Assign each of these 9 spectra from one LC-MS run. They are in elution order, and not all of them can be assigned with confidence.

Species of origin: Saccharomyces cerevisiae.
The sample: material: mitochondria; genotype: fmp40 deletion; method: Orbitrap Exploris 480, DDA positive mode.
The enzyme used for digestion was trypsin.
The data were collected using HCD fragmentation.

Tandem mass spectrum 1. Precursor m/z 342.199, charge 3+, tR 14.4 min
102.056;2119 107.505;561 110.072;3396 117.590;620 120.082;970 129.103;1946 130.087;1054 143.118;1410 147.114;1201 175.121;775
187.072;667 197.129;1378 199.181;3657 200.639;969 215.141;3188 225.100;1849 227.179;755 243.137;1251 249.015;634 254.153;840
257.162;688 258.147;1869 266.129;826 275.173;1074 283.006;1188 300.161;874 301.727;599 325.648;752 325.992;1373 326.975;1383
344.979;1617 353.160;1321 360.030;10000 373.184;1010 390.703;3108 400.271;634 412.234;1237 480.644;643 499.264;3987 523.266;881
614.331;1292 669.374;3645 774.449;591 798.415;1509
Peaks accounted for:
y1 +K: 147.114
y2 +Q: 275.173
y3 +H: 412.234
y4 +S: 499.264
y6 +GI: 669.374
y7 +E: 798.415
b2 +LL: 227.179
y1-H2O: 129.103
y1-NH3: 130.087
y2-H2O: 257.162
y2-NH3: 258.147
y7-H2O++: 390.703
a2: 199.181
int(SHQ): 353.160
Imm-E: 102.056
Imm-H: 110.072
Peptide: LLEGISHQK
Posterior probability: 99%
Close rivals: n/a

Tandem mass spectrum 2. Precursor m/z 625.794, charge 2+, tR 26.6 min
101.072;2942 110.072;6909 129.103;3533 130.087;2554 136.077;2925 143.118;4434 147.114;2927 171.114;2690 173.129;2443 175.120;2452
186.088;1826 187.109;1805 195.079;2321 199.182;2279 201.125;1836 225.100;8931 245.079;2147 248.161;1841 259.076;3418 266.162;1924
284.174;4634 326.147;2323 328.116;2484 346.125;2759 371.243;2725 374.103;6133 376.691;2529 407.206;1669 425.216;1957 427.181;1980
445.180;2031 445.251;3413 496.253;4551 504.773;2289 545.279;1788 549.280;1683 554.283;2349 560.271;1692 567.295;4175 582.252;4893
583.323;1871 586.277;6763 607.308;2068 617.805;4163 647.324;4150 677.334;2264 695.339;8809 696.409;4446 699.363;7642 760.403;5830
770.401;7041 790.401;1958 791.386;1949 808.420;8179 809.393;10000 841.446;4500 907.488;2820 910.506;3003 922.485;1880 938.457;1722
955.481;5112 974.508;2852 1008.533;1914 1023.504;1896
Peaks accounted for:
y1 +R: 175.120
y3 +PV: 371.243
y5 +M[+15.9949]E: 647.324
y6 +L: 760.403
y8 +DV: 974.508
y5-CH4SO: 583.323
y6-CH4SO: 696.409
y8-CH4SO: 910.506
b2-H2O: 259.076
b3-CH4SO: 328.116
b3-H2O: 374.103
Peptide: EM[+15.9949]DVLM[+15.9949]EPVR
Posterior probability: 90%
Close rivals: n/a
Probable co-eluting peptide: SHTVAAQGGINAALGNMHK [z=3] - y1 147.114, b2 225.100, y2 284.174, b3 326.147, b4 425.216, b5 496.253, b6 567.295, y5 586.277, y6 699.363, y7 770.401, b9 809.393, y8 841.446, b10 922.485, y9 955.481

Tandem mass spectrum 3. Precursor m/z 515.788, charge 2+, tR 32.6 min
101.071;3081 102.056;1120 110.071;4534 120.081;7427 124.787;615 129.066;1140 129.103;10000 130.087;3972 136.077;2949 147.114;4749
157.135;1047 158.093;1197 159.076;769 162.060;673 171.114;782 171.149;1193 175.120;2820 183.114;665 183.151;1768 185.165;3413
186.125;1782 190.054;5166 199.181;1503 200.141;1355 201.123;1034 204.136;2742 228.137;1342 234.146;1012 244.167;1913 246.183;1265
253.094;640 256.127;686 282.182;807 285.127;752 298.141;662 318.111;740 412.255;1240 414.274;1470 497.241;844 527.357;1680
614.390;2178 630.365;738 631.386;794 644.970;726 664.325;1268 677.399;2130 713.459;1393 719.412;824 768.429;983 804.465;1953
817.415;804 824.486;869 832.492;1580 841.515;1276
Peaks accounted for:
y1 +K: 147.114
y2 +V: 246.183
y5 +PAI: 527.357
y6 +S: 614.390
y7 +V: 713.459
y8 +Q: 841.515
b1 +[+42.0106]-M[+15.9949]: 190.054
b2 +Q: 318.111
y1-H2O: 129.103
y1-NH3: 130.087
y8-NH3: 824.486
y8-H2O++: 412.255
a1: 162.060
int(PAI): 282.182
Imm-Q: 101.071
Peptide: [+42.0106]-M[+15.9949]QVSPAIVK
Posterior probability: 99%
Close rivals: n/a

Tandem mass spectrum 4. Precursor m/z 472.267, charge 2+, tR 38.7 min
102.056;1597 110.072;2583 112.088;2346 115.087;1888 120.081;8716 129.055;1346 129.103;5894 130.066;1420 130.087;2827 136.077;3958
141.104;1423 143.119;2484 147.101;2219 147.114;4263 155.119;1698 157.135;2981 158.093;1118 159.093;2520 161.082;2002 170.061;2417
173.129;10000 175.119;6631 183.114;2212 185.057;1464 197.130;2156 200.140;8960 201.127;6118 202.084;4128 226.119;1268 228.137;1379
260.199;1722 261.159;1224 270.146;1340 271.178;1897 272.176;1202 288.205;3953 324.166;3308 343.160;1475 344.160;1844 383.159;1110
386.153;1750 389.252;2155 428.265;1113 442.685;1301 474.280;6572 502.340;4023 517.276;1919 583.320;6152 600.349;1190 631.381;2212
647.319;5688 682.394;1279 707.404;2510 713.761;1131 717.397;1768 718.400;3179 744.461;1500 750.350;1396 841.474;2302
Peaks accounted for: none made
Peptide: not identified

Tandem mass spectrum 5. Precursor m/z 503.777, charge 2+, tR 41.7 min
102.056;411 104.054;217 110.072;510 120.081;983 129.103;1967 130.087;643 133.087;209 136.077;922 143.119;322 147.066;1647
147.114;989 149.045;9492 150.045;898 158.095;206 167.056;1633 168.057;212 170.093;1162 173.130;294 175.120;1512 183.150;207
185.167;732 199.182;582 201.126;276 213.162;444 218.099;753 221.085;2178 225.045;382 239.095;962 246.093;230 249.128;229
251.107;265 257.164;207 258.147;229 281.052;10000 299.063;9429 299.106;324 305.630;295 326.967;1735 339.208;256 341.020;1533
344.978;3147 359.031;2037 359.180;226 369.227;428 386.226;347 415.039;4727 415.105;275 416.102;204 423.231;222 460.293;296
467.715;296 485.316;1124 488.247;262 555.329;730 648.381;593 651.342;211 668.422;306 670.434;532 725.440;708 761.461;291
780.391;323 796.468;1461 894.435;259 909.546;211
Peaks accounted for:
y1 +K: 147.114
y4 +PLQ: 485.316
y5 +Y: 648.381
y6 +L: 761.461
b2 +NM: 246.093
b3 +L: 359.180
y1-H2O: 129.103
y1-NH3: 130.087
y2-H2O: 257.164
y2-NH3: 258.147
a2: 218.099
Imm-M: 104.054
Imm-Y: 136.077
Peptide: NMLYPLQK
Posterior probability: 90%
Close rivals: n/a

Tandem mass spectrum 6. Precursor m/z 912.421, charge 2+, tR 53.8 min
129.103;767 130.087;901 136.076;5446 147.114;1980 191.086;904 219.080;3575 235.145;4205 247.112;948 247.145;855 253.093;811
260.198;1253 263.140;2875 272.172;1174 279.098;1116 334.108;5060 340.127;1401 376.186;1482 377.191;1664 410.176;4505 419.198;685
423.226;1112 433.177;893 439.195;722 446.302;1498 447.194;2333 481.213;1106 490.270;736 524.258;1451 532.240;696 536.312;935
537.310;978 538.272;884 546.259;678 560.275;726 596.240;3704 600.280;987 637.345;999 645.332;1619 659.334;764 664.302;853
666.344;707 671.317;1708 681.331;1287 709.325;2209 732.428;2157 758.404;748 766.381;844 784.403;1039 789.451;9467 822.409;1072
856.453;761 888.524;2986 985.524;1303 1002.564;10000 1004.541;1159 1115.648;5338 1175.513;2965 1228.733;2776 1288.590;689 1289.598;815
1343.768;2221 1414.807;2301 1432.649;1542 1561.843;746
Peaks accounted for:
y2 +PR: 272.172
y5 +NSW: 659.334
y10: 1175.513
y11 +L: 1288.590
y13 +GS: 1432.649
b2 +YD: 279.098
Imm-Y: 136.076
y11 isotope: 1289.598
Peptide: YDIGSLGDDTQNSWPR
Posterior probability: 90%
Close rivals: n/a

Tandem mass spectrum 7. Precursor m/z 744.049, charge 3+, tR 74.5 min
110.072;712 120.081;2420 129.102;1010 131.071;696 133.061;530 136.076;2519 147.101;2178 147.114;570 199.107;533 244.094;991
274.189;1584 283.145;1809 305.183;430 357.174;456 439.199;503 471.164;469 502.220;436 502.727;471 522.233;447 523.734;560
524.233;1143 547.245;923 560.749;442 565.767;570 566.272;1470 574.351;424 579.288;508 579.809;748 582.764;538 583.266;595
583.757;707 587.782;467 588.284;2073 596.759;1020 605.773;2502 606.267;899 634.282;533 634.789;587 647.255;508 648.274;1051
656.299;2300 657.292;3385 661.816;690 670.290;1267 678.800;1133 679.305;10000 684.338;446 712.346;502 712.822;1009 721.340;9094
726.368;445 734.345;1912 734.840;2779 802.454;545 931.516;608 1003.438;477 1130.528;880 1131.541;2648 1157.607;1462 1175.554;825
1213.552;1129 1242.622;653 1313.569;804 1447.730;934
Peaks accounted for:
y1 +K: 147.114
y3 +SA: 305.183
y6 +IGV: 574.351
y8 +DI: 802.454
y9 +E: 931.516
y11 +PE: 1157.607
b2 +DQ: 244.094
b3 +I: 357.174
b6 +VNN: 684.338
y1-H2O: 129.102
Imm-F: 120.081
Peptide: DQIVNNFELPEEDIIGVSAK
Posterior probability: 90%
Close rivals: n/a

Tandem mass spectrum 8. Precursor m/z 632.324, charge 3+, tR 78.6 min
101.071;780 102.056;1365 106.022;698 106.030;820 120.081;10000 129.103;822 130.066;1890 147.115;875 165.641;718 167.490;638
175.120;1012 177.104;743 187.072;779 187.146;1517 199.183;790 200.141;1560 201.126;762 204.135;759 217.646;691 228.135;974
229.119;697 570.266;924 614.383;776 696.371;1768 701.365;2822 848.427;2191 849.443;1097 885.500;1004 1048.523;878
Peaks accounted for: none made
Peptide: not identified

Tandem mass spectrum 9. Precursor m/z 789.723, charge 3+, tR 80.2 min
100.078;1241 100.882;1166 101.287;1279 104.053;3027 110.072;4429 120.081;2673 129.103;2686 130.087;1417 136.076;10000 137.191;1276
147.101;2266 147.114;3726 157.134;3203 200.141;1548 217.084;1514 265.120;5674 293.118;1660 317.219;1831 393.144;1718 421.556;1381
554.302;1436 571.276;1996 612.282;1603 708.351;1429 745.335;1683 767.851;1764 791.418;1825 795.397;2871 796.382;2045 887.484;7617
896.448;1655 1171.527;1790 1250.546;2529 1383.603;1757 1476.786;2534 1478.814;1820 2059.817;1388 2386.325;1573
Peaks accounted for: none made
Peptide: unassigned